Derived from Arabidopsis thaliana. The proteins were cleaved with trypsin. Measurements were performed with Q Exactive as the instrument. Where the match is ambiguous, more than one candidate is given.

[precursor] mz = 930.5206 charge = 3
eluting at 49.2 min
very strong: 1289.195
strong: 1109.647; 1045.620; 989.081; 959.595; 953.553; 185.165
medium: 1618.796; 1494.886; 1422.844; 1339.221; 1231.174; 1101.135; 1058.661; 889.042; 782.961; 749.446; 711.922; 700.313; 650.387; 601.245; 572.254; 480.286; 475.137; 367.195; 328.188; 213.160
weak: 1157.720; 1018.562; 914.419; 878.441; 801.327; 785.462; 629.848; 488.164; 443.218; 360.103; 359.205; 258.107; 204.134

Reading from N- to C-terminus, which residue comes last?
Lysine (K)

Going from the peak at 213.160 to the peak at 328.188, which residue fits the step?
A difference of 115.028 is observed; it matches aspartate (D), residue mass 115.027.

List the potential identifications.
LVDDEQLAELVAAHGAVVPLVGLLYGK - confident

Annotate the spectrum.
185.17 = a2; 204.13 = y2; 213.16 = b2; 258.11 = internal-EQ; 328.19 = b3; 360.10 = internal-DDE; 367.20 = y3; 443.22 = b4; 480.29 = y4; 488.16 = internal-DDEQ; 572.25 = b5; 650.39 = y6; 700.31 = b6; 711.92 = y14^2; 749.45 = y7; 782.96 = y16^2; 889.04 = y18^2; 953.55 = y19^2; 959.60 = y9; 989.08 = y20^2; 1045.62 = y21^2; 1058.66 = y10; 1101.14 = y22-NH3^2; 1109.65 = y22^2; 1157.72 = y11; 1289.20 = y25^2; 1422.84 = y14

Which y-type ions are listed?
y2, y3, y4, y6, y7, y9, y10, y11, y14, y16, y18, y19, y20, y21, y22 and y25.

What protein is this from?
Protein CELLULOSE SYNTHASE INTERACTIVE 1 (CSI1, F4IIM1), residues 1436 to 1462 (other genes whose proteins hold it: 2).

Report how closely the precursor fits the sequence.
With a calculated m/z of 930.5198, the error comes to +0.9 ppm.

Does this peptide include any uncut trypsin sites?
Zero.